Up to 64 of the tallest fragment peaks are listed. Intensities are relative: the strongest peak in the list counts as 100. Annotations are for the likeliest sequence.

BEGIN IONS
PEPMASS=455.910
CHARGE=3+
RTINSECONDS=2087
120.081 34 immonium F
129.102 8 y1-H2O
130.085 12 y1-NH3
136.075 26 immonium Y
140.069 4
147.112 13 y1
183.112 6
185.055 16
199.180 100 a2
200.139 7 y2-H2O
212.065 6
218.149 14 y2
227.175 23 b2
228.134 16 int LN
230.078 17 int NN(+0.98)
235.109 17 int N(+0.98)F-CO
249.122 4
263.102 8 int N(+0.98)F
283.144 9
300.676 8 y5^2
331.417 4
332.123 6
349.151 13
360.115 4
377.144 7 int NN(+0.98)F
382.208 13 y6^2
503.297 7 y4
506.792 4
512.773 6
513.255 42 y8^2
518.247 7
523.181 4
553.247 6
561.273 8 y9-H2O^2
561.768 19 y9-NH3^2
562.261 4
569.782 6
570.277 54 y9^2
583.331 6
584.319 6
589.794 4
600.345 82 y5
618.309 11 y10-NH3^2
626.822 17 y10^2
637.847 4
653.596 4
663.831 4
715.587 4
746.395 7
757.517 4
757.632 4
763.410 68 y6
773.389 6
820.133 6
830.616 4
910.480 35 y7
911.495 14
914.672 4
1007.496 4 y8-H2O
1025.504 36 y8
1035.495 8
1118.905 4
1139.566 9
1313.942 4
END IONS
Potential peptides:
1. LLNN(+0.98)FYPREAK (very likely)
Explained intensity: 77%; Observed mass: 1364.708 Da; Order taken from the database: R8-E9

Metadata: Taxon: Homo sapiens. For these spectra the fragmentation method was HCD.